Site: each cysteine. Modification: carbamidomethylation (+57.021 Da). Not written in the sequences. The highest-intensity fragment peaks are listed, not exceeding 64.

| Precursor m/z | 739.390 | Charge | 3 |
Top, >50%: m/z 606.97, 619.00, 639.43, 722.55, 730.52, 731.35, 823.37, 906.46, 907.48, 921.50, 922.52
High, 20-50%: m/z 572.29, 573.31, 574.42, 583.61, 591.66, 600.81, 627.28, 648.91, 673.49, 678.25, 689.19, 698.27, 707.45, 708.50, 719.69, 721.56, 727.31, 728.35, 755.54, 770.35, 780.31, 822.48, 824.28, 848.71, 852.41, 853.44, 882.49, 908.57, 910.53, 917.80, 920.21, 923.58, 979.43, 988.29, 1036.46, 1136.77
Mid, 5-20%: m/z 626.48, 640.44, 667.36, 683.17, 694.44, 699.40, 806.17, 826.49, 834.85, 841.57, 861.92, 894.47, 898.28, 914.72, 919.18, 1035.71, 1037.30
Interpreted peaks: 707.45 -> y7; 822.48 -> y8 +D; 921.50 -> y9 +V; 988.29 -> y19²⁺; 780.31 -> b7; 698.27 -> b13²⁺; 755.54 -> b14²⁺ +D; 806.17 -> b15²⁺ +T; 1035.71 -> b20²⁺
First choice: IKPDPDNSTITIVDTGIGMTK
Certainty: 0.99
Modifications: none; Elemental formula: C95H162N24O34S; Theoretical neutral mass: 2215.1406 Da; Explained intensity: 14%; Backbone bonds with an ion: 7 of 20; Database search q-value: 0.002; Observed mass: 2215.148 Da; Order not fixed by the main ion series: I1-K2, P3-N7, S8-I12, G16-T20

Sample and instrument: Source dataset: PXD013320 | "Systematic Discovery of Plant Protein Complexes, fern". Sample source (organism): Ceratopteris richardii. Sample details: run type: fraction series; material: frond extract; extract: native extract, size exclusion chromatography. The protease used was trypsin. Recorded on Orbitrap Fusion. Fragments were measured at unit resolution, so match them within 0.5 m/z.